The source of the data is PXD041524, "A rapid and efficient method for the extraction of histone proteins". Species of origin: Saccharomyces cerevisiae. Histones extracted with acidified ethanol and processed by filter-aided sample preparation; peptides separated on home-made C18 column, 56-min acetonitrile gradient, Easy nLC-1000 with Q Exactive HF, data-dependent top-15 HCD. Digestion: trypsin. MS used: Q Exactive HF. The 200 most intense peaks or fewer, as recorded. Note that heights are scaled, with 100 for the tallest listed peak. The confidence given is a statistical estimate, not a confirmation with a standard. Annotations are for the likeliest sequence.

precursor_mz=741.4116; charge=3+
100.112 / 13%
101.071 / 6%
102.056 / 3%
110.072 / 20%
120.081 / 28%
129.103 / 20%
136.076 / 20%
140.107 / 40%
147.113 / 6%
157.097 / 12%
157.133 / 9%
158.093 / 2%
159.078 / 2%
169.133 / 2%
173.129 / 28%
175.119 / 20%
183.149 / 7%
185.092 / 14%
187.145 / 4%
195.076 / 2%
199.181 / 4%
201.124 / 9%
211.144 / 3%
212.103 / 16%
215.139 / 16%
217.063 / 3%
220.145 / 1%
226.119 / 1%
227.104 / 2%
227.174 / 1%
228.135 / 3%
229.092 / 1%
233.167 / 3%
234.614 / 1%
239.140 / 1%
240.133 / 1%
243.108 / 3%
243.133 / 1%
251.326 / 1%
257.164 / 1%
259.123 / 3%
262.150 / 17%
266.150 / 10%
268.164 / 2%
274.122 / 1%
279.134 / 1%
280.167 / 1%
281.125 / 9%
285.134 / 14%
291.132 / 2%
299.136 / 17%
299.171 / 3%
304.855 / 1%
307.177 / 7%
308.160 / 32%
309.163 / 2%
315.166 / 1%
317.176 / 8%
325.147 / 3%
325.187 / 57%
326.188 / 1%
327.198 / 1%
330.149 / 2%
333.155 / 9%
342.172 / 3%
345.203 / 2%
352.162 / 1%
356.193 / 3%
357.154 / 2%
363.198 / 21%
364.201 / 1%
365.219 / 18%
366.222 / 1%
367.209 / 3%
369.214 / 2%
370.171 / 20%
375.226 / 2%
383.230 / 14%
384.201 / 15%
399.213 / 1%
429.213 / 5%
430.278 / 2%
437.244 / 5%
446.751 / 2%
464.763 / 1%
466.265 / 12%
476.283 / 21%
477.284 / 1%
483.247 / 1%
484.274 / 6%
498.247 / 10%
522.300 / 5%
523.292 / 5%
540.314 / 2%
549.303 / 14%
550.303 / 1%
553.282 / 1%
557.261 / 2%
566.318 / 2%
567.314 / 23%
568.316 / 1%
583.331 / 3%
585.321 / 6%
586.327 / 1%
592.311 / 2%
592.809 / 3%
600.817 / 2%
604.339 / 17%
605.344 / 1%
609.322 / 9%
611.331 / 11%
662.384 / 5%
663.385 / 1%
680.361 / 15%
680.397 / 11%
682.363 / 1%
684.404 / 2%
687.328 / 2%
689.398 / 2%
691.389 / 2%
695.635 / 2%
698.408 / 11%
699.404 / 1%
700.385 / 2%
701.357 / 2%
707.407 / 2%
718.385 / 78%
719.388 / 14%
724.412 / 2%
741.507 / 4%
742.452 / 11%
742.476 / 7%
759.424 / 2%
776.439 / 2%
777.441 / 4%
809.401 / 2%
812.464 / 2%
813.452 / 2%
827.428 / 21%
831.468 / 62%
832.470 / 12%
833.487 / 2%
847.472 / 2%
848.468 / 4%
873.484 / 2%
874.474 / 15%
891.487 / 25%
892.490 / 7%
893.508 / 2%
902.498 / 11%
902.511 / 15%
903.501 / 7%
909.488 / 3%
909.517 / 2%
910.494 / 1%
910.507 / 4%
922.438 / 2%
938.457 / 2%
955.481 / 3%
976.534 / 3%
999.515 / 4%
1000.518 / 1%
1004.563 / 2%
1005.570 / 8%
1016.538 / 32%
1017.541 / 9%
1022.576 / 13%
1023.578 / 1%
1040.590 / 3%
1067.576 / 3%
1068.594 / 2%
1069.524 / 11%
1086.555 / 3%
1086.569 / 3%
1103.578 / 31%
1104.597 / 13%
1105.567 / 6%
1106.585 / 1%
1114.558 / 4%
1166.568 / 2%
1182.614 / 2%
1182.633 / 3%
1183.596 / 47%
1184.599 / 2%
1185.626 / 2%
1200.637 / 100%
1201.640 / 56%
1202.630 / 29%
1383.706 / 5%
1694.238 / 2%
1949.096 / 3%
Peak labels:
y(1): 175.119
y(2): 262.150
y(3): 363.198
y(4): 476.283
y(5): 604.339
y(6): 718.385
y(7): 831.468
y(8): 902.511
y(9): 1016.538
y(10): 1103.578
y(11): 1200.637
y(11)++: 600.817
b(2): 212.103
b(3): 325.187
b(5): 523.292
b(6): 707.407
b(8): 909.517
b(9): 1022.576
y(1)-NH3: 158.093
y(6)-NH3: 701.357
y(7)-H2O: 813.452
y(9)-NH3: 999.515
y(10)-NH3: 1086.555
y(11)-H2O: 1182.633
y(11)-NH3: 1183.596
y(11)-NH3++: 592.311
b(2)-NH3: 195.076
b(3)-H2O: 307.177
b(3)-NH3: 308.160
b(6)-H2O: 689.398
b(6)-H2O++: 345.203
b(8)-H2O: 891.487
b(9)-H2O: 1004.563
b(9)-NH3: 1005.570
internal-PS-CO: 157.097
internal-PI-CO: 183.149
internal-PS: 185.092
internal-TL-CO: 187.145
internal-PI: 211.144
internal-TL: 215.139
internal-LN: 228.135
internal-NQ: 243.108
internal-PSN-H2O: 281.125
internal-PSN: 299.136
internal-NAL: 299.171
internal-LNQ: 356.193
internal-PTK(+56.03)-H2O: 365.219
internal-PSNA: 370.171
internal-PTK(+56.03): 383.230
internal-PTK(+56.03)T: 484.274
internal-PTK(+56.03)TT: 585.321
internal-PTK(+56.03)TTL: 698.408
Imm-Q: 101.071
b(3)-NH3 isotope: 309.163
b(3) isotope: 326.188
y(3) isotope: 364.201
internal-PTK(+56.03)-H2O isotope: 366.222
y(4) isotope: 477.284
internal-PTK(+56.03)TT isotope: 586.327
y(5) isotope: 605.344
y(6) isotope: 719.388
y(7) isotope: 832.470
b(8)-H2O isotope: 892.490
y(9)-NH3 isotope: 1000.518
y(9) isotope: 1017.541
b(9) isotope: 1023.578
y(11)-NH3 isotope: 1184.599
y(11) isotope: 1201.640
Top hit: NPIPTK(+56.03)TTLPSNALNQLTSR
Match confidence: 90%
Not ruled out: none
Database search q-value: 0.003
Neutral mass: 2221.213 Da